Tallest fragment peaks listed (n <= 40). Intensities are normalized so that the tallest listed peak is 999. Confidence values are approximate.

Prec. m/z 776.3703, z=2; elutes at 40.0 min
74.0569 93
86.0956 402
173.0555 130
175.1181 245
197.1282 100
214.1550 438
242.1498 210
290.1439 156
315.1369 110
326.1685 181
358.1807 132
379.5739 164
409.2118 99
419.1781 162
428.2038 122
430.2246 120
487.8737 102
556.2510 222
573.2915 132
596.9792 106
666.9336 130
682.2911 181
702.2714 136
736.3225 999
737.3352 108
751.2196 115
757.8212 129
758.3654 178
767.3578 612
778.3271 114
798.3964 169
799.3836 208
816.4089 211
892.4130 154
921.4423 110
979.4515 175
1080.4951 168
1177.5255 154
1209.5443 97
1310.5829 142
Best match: QLTETSGVPGYEDR (prob. 0.99)
Modified residues: none
Elemental formula: C65H102N18O26
Mass error: +3.1 ppm
Matched intensity: 67%
Protein: Endoglucanase (frvX, I3R2Q9)
Observed mass: 1550.726 Da
Order not fixed by the main ion series: Q1-L2, G7-V8, P9-E12
Ions assigned:
175.1181,y1
290.1439,y2
736.3225,y6
892.4130,y8
979.4515,y9
1080.4951,y10
1209.5443,y11
1310.5829,y12
242.1498,b2
573.2915,b5
816.4089,b8
326.1685,b3-NH3
556.2510,b5-NH3
798.3964,b8-H2O
799.3836,b8-NH3
214.1550,a2
767.3578,parent-H2O++
197.1282,VP internal
419.1781,TETS internal
86.0956,imm L/I

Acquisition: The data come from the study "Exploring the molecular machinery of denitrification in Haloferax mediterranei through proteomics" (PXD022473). Derived from Haloferax mediterranei ATCC 33500. Digestion was done with trypsin. Peptides were fragmented with CID.